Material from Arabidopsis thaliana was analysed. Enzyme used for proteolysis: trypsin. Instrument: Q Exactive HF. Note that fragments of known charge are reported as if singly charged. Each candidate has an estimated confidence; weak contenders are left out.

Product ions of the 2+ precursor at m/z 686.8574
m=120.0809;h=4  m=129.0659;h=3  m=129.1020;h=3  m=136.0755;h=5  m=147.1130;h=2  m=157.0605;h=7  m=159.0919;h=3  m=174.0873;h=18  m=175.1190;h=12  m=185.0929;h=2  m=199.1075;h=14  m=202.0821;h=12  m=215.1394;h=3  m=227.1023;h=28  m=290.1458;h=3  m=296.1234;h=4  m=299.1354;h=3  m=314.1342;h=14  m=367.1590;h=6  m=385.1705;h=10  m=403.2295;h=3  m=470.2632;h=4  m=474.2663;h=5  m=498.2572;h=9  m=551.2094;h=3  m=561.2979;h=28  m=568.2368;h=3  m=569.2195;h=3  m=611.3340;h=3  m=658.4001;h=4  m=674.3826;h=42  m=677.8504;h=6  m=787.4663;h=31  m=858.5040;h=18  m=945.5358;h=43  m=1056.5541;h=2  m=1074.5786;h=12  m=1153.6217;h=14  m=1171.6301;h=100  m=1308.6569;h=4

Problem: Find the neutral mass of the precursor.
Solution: Subtract 1.00728 from the m/z and multiply the result by 2: 1371.700 Da.

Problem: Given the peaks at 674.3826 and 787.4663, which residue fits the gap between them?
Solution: Delta = 113.0837; match: leucine or isoleucine (L/I) (residue mass 113.0841).

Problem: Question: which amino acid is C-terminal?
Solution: Arginine, written R.

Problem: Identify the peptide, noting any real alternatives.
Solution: NSPESAIISAIDR (99%)

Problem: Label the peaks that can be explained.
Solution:
  174.09 a2
  175.12 y1
  185.09 int. SP
  199.11 int. PE-CO
  202.08 b2
  227.10 int. PE
  290.15 y2
  296.12 int. SPE-H2O
  299.14 b3
  314.13 int. SPE
  385.17 int. PESA
  403.23 y3
  474.27 y4
  498.26 int. PESAI
  561.30 y5
  568.24 b6-H2O
  569.22 b6-NH3
  674.38 y6
  677.85 parent-H2O++
  787.47 y7
  858.50 y8
  945.54 y9
  1074.58 y10
  1153.62 y11-H2O
  1171.63 y11

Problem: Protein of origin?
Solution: AT5G14540 protein (At5g14540, B9DHK3), residues 120 to 132 (not unique: other genes encoding it, 2).

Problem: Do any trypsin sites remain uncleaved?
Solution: No missed cleavages.